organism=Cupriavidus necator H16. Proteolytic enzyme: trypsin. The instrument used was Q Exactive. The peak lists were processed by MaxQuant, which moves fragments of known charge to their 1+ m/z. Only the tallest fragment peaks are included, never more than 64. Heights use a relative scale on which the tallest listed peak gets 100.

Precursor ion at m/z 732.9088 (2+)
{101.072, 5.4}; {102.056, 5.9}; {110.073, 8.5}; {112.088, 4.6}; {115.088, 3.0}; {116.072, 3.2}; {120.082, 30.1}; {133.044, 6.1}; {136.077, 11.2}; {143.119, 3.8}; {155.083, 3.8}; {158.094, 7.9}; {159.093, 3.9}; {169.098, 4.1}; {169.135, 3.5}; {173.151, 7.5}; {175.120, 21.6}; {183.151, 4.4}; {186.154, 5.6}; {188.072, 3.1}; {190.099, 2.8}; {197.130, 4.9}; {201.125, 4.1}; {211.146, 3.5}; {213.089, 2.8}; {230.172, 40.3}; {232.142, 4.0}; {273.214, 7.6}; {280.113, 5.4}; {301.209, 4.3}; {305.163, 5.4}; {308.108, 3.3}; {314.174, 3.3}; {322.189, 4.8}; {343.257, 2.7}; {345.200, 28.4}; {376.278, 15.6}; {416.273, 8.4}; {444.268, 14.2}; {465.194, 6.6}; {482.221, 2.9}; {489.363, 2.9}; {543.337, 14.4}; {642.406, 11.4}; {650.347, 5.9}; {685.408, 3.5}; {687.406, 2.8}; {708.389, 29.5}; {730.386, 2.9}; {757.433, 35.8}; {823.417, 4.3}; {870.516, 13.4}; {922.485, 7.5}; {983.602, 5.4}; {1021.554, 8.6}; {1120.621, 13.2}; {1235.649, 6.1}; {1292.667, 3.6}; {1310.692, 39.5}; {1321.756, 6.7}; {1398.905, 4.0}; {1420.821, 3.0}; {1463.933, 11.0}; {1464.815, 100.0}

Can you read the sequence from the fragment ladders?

Precursor at m/z 732.9088 and 2+, hence neutral mass 1463.803 Da.

y series | from C-terminus | start H2O + H+ (19.018):
y1 175.120: +156.102 = R
y2 322.189: +147.069 = F
y3 482.221: +160.032 = C(+57.02)
y5 708.389: +226.168 = maybe L/I + L/I
y6 823.417: +115.028 = D
y7 922.485: +99.068 = V
y8 1021.554: +99.069 = V
y9 1120.621: +99.067 = V
Remaining mass between the last y ion and MH+: 344.19 = D with the terminal +229.16

b series (read from the N-terminus; start 1.007, a proton):
b1 345.200: +344.193 = D with the terminal +229.16
b2 444.268: +99.068 = V
b3 543.337: +99.069 = V
b4 642.406: +99.069 = V
b5 757.433: +115.027 = D
b6 870.516: +113.083 = L/I
b7 983.602: +113.086 = L/I
Subtract the last b ion from the whole peptide (MH+, less water): 463.20 = a gap, left open

The matched peptide reads [TMT6plex]-DVVVDIIC[Carbamidomethyl]FR and has a calculated mass of 1463.801 Da. Caveat: nothing in these steps tells L from I.

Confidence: confident
Marked peaks: 112.088 immonium R-NH3, 120.082 immonium F, 133.044 immonium C(cam), 158.094 y1-NH3, 175.120 y1, 230.172 intact tag, 280.113 int C[Carbamidomethyl]F-CO, 305.163 y2-NH3, 308.108 int C[Carbamidomethyl]F, 314.174 int VVD, 322.189 y2, 345.200 b1, 416.273 a2, 444.268 b2, 465.194 y3-NH3, 482.221 y3, 543.337 b3, 642.406 b4, 708.389 y5, 757.433 b5, 823.417 y6, 870.516 b6, 922.485 y7, 983.602 b7, 1021.554 y8, 1120.621 y9, 1464.815 p